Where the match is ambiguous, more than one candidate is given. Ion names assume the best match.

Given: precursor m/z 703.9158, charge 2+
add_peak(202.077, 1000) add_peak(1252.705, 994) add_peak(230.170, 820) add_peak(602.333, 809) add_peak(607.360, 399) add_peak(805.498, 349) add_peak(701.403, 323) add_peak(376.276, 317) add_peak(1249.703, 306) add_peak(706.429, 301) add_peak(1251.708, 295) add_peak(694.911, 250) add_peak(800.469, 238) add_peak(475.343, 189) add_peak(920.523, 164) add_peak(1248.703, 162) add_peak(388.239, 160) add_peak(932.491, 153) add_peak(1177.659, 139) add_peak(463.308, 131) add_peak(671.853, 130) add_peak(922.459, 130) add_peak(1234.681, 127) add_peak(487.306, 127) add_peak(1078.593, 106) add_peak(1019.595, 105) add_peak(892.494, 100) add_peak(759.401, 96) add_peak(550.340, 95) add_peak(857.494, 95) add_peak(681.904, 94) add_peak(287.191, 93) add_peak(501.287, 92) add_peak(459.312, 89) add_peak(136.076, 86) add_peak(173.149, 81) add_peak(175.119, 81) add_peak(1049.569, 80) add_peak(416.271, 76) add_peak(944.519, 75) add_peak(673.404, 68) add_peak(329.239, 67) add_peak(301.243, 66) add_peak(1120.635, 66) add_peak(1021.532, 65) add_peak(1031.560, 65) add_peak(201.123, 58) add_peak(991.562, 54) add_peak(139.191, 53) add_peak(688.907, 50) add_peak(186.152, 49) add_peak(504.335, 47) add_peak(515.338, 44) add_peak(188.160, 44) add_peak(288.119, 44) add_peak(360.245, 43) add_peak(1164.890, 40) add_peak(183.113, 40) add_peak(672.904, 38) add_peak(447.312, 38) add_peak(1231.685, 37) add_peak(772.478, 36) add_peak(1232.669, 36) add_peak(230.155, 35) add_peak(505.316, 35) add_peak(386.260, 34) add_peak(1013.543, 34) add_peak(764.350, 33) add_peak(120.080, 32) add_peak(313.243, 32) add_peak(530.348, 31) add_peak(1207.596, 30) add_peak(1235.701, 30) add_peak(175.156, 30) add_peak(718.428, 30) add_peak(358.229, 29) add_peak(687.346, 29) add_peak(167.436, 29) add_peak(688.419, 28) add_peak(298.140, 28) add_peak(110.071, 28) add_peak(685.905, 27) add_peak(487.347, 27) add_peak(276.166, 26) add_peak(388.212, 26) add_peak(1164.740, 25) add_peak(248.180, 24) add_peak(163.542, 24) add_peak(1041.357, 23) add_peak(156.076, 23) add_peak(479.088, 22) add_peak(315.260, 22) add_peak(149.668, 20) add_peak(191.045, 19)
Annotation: 376.28 (y1 +K[TMT6plex]), 463.31 (y2 +S), 550.34 (y3 +S), 607.36 (y4 +G), 706.43 (y5 +V), 805.50 (y6 +V), 920.52 (y7 +D), 1019.60 (y8 +V), 1120.64 (y9 +T), 287.19 (b1 +[TMT6plex]-G), 388.24 (b2 +T), 487.31 (b3 +V), 602.33 (b4 +D), 701.40 (b5 +V), 800.47 (b6 +V), 857.49 (b7 +G), 944.52 (b8 +S), 1031.56 (b9 +S), 688.42 (y5-H2O), 1013.54 (b9-H2O), 360.25 (a2), 459.31 (a3), 673.40 (a5), 772.48 (a6), 694.91 (p-H2O++), 230.17 (cleaved tag)
Putative peptide: [TMT6plex]-GTVDVVGSSK[TMT6plex]
Match confidence: secure, 99%
Formula: C55[13C]8H109N13[15N]2O20; Monoisotopic mass: 1405.8182 Da; Explained intensity: 46%; Cleavages seen: 9 of 9; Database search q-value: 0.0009; Neutral mass: 1405.817 Da; Termini: one end was not made by the enzyme

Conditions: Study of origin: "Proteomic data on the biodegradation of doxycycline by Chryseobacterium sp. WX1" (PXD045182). The sample comes from Chryseobacterium sp. P567. The sample: strain: WX1; material: cells; time: 24 h; medium: doxycycline degradation medium. Cleavage enzyme: trypsin. Data were collected with HCD fragmentation on Orbitrap Exploris 480.